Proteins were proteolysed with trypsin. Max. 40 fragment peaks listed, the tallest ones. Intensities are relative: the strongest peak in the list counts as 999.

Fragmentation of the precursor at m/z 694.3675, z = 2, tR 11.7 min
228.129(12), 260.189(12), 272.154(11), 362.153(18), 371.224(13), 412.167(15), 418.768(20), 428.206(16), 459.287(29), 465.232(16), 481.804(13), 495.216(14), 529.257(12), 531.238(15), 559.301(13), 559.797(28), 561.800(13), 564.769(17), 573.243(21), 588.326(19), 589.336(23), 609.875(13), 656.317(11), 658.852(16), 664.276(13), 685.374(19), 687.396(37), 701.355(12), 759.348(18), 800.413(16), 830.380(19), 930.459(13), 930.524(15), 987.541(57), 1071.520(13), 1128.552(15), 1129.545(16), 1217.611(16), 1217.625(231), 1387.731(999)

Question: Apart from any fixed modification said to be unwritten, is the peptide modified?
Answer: No modifications to list.

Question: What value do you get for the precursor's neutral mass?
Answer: 1386.720 Da, from (m/z − 1.00728) × 2.

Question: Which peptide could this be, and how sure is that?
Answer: AVTEGDKVEAQIK
Estimated confidence: 99%

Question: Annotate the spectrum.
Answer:
  272.154 b3
  371.224 y3-NH3
  459.287 y4
  465.232 b9(2+)
  564.769 b11(2+)
  573.243 b6
  588.326 y5
  658.852 y12(2+)
  685.374 precursor-H2O(2+)
  687.396 y6
  701.355 b7
  800.413 b8
  930.524 y8
  987.541 y9
  1128.552 b11
  1129.545 b11 isotope
  1217.625 y11
  1387.731 precursor

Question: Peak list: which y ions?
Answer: y4, y5, y6, y8, y9, y11 and y12.

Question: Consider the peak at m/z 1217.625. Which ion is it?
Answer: You are looking at y11 at m/z 1217.625, which corresponds to the last 11 residues (TEGDKVEAQIK), charge 1+.

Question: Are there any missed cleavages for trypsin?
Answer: The count is 1, after K7.

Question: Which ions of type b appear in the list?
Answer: b3, b6, b7, b8, b9 and b11.